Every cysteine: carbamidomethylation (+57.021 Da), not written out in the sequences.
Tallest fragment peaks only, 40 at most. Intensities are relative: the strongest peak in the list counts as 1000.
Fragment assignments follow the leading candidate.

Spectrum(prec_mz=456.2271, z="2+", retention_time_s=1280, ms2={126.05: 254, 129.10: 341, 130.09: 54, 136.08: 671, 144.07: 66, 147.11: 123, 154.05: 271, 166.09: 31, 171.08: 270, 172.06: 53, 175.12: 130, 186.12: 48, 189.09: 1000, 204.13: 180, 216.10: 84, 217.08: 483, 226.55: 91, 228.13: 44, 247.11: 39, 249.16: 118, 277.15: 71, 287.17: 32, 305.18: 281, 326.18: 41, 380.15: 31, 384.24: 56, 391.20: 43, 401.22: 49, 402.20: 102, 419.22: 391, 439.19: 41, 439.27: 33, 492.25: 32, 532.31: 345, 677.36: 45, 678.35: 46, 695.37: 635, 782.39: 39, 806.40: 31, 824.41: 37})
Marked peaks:
129.10 y1-H2O+
130.09 y1-NH3+
136.08 imm Y
147.11 y1+
186.12 y2-H2O+
189.09 a2+
204.13 y2+
216.10 internal NT
217.08 b2+
228.13 internal LN
249.16 internal YL-CO
277.15 internal YL
287.17 y3-H2O+
305.18 y3+
380.15 b3+
391.20 internal YLN
401.22 y4-H2O+
402.20 y4-NH3+
419.22 y4+
492.25 internal YLNT
532.31 y5+
677.36 y6-H2O+
695.37 y6+
806.40 y7-H2O+
824.41 y7+
Peptide call: SEYLNTGK
Confidence: very strong, 99%
Monoisotopic mass: 910.4396 Da; Matched intensity: 78%; Bonds covered: 7 of 7; From protein: GLUG motif-containing protein (Ferpe_1998, H9UEV3); Stretches of unproven order: none

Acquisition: The material is from Fervidobacterium pennivorans DSM 9078. Conditions of this sample: strain: DSM 9078; genome: CP003260. Enzyme used for proteolysis: trypsin. Instrument of acquisition: Orbitrap Exploris 480.